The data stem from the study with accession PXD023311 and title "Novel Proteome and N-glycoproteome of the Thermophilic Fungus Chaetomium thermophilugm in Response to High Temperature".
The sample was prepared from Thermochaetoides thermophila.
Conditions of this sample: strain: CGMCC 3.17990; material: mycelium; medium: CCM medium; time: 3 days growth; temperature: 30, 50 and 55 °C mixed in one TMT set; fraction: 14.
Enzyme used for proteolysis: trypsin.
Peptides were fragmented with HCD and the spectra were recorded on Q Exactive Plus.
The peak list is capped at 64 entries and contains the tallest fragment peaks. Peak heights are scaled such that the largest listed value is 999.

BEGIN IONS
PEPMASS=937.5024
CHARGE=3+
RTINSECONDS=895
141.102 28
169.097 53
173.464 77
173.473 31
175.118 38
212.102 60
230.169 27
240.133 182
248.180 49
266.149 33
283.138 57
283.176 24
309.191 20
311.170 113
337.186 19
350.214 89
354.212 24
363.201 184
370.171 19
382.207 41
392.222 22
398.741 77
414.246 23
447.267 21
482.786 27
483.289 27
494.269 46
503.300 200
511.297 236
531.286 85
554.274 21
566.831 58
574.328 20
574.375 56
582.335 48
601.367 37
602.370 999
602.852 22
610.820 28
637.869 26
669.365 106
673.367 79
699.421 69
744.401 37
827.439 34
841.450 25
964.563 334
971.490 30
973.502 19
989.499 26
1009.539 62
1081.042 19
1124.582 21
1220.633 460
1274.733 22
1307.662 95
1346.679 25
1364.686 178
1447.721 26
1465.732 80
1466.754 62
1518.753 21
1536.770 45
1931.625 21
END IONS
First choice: [TMT6plex]-TTAVPPPAPAAAATGSPNAPTASAPPAAR (0.99)
Mass error: -2.6 ppm; Bond coverage: 16 of 28; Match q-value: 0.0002; Source protein: Uncharacterized protein (CTHT_0023170, G0S4Q6); Location: 36-64; Taxon: Chaetomium thermophilum; Observed mass: 2809.485 Da; Order not shown by the fragments: T1-A3, P6-A8, P9-A12, P17-N18, A19-P20, T21-A22, P26-A28
Fragment matches:
int. PA-CO	141.10
int. PA	169.10
y1	175.12
int. PN	212.10
whole tag	230.17
int. APA	240.13
int. PPA	266.15
int. PNA	283.14
int. APAA	311.17
int. PAPA	337.19
int. PPPA	363.20
int. SPNA	370.17
int. PAAAA	382.21
y4	414.25
y5-NH3	494.27
b3	503.30
y5	511.30
a4	574.38
y6	582.34
b4	602.37
y13^2	610.82
y7	669.37
b5	699.42
y9	841.45
b8	964.56
y11	1009.54
y13	1220.63
b12	1274.73
y14	1307.66
y15-H2O	1346.68
y15	1364.69
y16-H2O	1447.72
y16	1465.73
y17-H2O	1518.75
y17	1536.77